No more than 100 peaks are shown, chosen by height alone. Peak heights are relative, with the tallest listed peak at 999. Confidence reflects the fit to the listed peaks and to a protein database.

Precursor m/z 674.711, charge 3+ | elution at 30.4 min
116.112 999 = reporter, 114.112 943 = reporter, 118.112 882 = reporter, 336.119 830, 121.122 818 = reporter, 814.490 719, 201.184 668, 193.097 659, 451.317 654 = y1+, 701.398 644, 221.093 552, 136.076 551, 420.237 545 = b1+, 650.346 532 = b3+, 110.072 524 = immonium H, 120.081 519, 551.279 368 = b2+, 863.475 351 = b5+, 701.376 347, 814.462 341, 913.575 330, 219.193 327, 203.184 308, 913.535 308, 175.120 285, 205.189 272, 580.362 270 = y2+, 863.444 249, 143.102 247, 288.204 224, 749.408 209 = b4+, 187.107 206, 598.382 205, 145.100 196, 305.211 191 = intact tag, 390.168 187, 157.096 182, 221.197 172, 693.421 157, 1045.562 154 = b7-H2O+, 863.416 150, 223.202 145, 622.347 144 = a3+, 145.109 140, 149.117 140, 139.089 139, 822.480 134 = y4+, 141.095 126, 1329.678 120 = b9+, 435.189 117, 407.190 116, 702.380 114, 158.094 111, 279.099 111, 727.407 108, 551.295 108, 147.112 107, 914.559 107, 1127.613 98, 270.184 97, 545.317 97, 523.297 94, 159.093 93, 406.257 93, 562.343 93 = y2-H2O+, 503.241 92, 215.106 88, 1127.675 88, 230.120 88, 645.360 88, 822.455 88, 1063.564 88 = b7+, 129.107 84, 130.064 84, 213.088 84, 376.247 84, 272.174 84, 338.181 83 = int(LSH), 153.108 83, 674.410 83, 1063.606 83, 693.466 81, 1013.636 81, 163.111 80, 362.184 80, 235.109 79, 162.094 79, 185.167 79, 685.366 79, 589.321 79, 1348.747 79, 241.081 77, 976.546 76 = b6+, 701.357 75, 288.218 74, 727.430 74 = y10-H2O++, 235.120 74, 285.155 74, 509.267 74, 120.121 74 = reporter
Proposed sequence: [iTRAQ8plex]-DMVVNLSHELEK[iTRAQ8plex]
Chance of being right: 0.99
Modified residues: an iTRAQ 8-plex tag on the N-terminus and an iTRAQ 8-plex tag on K12
Elemental formula: C74[13C]14H148N22[15N]2O27S
Intensity explained: 36%
Cleavages seen: 11 of 11
Protein: Tuftelin-interacting protein 11 (TFIP11, A0ABI8ABL0)
Location: 348-359
Observed mass: 2021.111 Da
Order taken from the database: none

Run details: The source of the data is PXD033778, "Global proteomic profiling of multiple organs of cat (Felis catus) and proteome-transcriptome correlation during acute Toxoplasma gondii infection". The sample material stems from Felis catus. The sample: time: 7 days post-infection. Digestion: trypsin. Acquisition was done on TripleTOF 5600.